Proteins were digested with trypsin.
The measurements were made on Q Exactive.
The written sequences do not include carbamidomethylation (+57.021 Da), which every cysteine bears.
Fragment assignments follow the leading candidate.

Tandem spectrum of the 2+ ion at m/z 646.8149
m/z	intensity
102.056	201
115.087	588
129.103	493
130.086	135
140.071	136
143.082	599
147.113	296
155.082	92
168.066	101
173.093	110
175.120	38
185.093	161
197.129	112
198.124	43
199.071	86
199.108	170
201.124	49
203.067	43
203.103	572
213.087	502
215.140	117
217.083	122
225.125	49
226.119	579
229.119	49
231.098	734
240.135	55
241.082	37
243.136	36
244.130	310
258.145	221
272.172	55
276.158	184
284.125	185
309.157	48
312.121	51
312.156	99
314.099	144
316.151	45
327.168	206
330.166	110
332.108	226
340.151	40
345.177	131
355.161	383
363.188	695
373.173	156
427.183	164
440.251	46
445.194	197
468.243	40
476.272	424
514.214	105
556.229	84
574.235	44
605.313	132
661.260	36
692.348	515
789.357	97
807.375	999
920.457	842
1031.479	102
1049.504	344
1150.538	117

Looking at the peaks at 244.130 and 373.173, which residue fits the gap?
The observed gap, 129.043, agrees with the residue mass of glutamate (E), 129.043.

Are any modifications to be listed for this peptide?
No modification to report.

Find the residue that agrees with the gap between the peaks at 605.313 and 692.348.
A residue mass of 87.032, that of serine (S), matches the observed gap of 87.035.

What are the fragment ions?
102.056 [imm E]; 115.087 [a2+]; 129.103 [y1-H2O+]; 130.086 [y1-NH3+]; 143.082 [b2+]; 147.113 [y1+]; 155.082 [int(AT-H2O)]; 173.093 [int(AT)]; 199.071 [int(SE-H2O)]; 201.124 [int(LS)]; 203.067 [int(DS)]; 203.103 [int(TE-CO)]; 213.087 [int(TE-H2O)]; 215.140 [int(EI-CO)]; 217.083 [int(SE)]; 225.125 [int(EI-H2O)]; 226.119 [b3-H2O+]; 229.119 [int(ID)]; 231.098 [int(TE)]; 243.136 [int(EI)]; 244.130 [b3+]; 258.145 [y2-H2O+]; 276.158 [y2+]; 312.156 [int(SEL-H2O)]; 314.099 [int(DSE-H2O)]; 316.151 [int(IDS)]; 330.166 [int(SEL)]; 332.108 [int(DSE)]; 345.177 [y3-H2O+]; 355.161 [b4-H2O+]; 363.188 [y3+]; 373.173 [b4+]; 445.194 [int(EIDS)]; 468.243 [b5-H2O+]; 476.272 [y4+]; 605.313 [y5+]; 692.348 [y6+]; 789.357 [y7-H2O+]; 807.375 [y7+]; 920.457 [y8+]; 1049.504 [y9+]

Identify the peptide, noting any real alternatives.
AATEIDSELSEK
Estimated confidence: 99%

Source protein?
Regulatory protein suaprga1 (NCU06086, Q7S486), residues 55 to 66.

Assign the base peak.
The peak at m/z 807.375 belongs to y7+, i.e. the last 7 residues (DSELSEK), charge 1+.

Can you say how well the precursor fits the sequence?
Since the calculated m/z is 646.8144, the error works out to +0.7 ppm.